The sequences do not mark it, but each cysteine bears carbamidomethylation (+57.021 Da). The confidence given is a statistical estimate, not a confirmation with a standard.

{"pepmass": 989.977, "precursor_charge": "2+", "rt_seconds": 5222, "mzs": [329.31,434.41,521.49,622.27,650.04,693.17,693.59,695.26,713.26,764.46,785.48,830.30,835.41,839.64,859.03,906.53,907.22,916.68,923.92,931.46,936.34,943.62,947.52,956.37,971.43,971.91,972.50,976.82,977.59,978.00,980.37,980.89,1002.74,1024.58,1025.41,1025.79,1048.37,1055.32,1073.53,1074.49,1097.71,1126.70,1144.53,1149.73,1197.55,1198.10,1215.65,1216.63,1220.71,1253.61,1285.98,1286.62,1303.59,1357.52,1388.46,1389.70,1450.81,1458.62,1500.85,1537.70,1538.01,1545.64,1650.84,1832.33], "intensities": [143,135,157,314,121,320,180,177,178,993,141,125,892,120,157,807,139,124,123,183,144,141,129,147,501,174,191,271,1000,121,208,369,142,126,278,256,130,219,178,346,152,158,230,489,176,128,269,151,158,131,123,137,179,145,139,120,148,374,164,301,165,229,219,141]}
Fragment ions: b3 or y3-H2O = 329.31, y4 = 434.41, y5 = 521.49, y6 = 622.27, y7 = 693.17, y8 = 764.46, b8 = 830.30, y9 = 835.41, y10 = 906.53, b9 = 931.46, y11 = 977.59, precursor-H2O 2+ = 980.89, y12 = 1048.37, b11 = 1073.53, b12 = 1144.53, y13 = 1149.73, b13-H2O = 1197.55, b13 = 1215.65, b13 M+1 = 1216.63, y14 = 1220.71, b14 = 1286.62, b15 = 1357.52, y16 = 1450.81, b16 = 1458.62, y17 = 1537.70, b17 = 1545.64, y18 = 1650.84
Ranked matches:
#1 AQELSDDATAAAAAATSSISK 99%
Modifications: none
Molecular formula: C80H135N23O35
Explained intensity: 58%
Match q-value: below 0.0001
Source protein: Uncharacterized protein (AB1Y20_022144, A0AB34JHY9)
Measured neutral mass: 1977.939 Da
Order taken from the database: A1-E3, S18-K21

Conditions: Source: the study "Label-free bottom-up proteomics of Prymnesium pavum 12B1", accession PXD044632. Origin (species): Prymnesium parvum. Experimental condition: strain: 12B1; material: lyophilized cell pellet; extract: tryptic peptides (urea/SDS lysate). The proteins were cleaved with trypsin. The fragmentation method was CID, and the measurements were made on Orbitrap Fusion. MS2 resolution: low (0.5 m/z tolerance).